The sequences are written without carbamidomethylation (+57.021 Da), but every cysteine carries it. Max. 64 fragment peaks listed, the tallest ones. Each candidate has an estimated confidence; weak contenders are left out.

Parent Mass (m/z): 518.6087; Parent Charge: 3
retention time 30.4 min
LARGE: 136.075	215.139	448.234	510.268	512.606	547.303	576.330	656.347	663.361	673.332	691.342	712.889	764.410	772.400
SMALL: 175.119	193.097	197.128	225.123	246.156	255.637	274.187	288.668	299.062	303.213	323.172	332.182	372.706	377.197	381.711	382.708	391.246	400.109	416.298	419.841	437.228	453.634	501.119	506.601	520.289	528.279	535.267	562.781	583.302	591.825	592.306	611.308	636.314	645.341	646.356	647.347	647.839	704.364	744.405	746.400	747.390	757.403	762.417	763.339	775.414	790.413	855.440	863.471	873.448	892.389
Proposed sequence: ELERYVTSCLRK (99%)
Mods: only the fixed ones
Monoisotopic mass: 1552.8032 Da
Intensity explained: 69%
Protein: Bromodomain-containing protein 4 (BRD4, O60885)
Location: 666-677
Observed mass: 1552.804 Da
Annotation: imm. Y at 136.075, a(2) at 215.139, b(2)-18 at 225.123, b(4)-18^2 at 255.637, y(4)^2 at 288.668, y(2) at 303.213, y(5)^2 at 332.182, y(6)^2 at 382.708, y(3) at 416.298, b(7)-18^2 at 437.228, b(4)-18 at 510.268, precursor-18^3 at 512.606, internal RYVT at 520.289, b(4) at 528.279, y(4) at 576.330, y(9)^2 at 591.825, y(10)-18^2 at 647.347, y(10)-17^2 at 647.839, y(10)^2 at 656.347, y(5) at 663.361, b(5)-18 at 673.332, b(5) at 691.342, b(11)^2 at 704.364, y(11)^2 at 712.889, y(6)-18 at 746.400, y(6)-17 at 747.390, a(6) at 762.417, y(6) at 764.410, b(6)-18 at 772.400, b(6) at 790.413, y(7) at 863.471, b(7)-18 at 873.448

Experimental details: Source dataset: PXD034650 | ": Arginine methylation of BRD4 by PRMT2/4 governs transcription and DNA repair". Species sampled: Homo sapiens. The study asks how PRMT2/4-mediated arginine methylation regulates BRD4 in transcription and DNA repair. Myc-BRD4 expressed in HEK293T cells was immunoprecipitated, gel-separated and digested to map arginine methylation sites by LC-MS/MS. The sample: strain: HEK293T; material: Myc-BRD4 immunoprecipitate gel band; genotype: overexpression of Myc-BRD4. Digestion enzyme: trypsin. Run on Orbitrap Fusion Lumos, fragmented with HCD.